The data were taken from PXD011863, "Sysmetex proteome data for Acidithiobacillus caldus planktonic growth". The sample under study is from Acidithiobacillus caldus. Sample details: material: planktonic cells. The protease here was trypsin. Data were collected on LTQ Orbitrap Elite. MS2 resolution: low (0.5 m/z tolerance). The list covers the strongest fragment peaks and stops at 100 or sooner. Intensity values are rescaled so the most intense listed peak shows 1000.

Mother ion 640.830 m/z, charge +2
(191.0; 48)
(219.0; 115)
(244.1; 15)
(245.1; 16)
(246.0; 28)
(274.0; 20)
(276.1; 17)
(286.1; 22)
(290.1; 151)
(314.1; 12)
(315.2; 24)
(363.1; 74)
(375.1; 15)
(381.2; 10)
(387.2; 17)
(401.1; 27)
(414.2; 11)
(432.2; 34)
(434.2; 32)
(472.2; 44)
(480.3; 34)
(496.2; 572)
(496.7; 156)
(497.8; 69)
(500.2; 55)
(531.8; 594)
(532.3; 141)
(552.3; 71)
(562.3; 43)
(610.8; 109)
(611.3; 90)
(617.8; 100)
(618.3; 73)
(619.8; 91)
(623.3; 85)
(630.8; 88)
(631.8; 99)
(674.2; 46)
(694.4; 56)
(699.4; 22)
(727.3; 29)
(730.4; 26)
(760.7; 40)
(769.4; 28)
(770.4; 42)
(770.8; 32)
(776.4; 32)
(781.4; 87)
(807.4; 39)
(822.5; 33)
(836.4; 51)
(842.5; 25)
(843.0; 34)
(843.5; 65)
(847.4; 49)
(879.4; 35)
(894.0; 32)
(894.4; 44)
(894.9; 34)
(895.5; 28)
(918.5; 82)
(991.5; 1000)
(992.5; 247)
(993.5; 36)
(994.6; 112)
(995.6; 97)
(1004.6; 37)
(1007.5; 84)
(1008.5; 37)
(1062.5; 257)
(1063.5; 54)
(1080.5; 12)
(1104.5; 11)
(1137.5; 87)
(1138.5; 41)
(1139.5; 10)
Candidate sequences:
  AFAPIFEAASEK - 99%
Modified residues: none; Monoisotopic mass: 1279.6449 Da; Intensity explained: 58%; Source protein: Thioredoxin (BAE27_10445, A0A1E7YL84); Residues: 35-46; Taxon: Acidithiobacillus caldus
Peaks accounted for:
ion	m/z
a2	191.0
b2	219.0
y2	276.1
b3	290.1
y3	363.1
b4	387.2
y4	434.2
a5	472.2
y9(2+)	496.2
b5	500.2
y10(2+)	531.8
parent-H2O(2+)	631.8
b7	776.4
y7	781.4
b8	847.4
y8	894.4
b9	918.5
y9	991.5
y9+i	992.5
y10	1062.5
y10+i	1063.5